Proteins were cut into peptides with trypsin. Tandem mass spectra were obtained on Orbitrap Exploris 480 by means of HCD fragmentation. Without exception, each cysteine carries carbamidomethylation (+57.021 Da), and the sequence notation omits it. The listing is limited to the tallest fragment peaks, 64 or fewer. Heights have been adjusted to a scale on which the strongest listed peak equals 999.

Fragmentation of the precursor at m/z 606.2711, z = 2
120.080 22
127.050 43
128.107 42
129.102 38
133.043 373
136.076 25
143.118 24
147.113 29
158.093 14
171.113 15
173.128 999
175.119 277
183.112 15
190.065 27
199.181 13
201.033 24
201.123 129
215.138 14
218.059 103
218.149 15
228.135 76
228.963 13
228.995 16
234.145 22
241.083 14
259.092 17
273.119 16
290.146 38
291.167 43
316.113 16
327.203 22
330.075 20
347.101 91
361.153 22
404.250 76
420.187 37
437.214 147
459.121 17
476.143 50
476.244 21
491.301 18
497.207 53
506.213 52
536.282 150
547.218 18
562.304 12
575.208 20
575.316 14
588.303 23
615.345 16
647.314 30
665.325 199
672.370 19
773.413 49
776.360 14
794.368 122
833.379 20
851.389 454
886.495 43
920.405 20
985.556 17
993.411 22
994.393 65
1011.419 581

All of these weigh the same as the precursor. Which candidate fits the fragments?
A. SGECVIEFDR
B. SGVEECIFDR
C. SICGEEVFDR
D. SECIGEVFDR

Option C, SICGEEVFDR.

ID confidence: very high
Explained peaks: 120.08 [imm F] | 133.04 [imm C(cam)] | 158.09 [y1-NH3] | 173.13 [a2] | 175.12 [y1] | 183.11 [b2-H2O] | 190.07 [internal CG-CO] | 201.12 [b2] | 218.06 [internal CG] | 241.08 [internal EE-H2O] | 259.09 [internal EE] | 273.12 [y2-NH3] | 290.15 [y2] | 316.11 [internal GEE] | 347.10 [internal CGE] | 361.15 [b3] | 420.19 [y3-NH3] | 437.21 [y3] | 476.14 [internal CGEE] | 497.21 [y8-H2O++] | 506.21 [y8++] | 536.28 [y4] | 547.22 [b5] | 647.31 [y5-H2O] | 665.33 [y5] | 776.36 [y6-H2O] | 794.37 [y6] | 833.38 [y7-H2O] | 851.39 [y7] | 993.41 [y8-H2O] | 994.39 [y8-NH3] | 1011.42 [y8]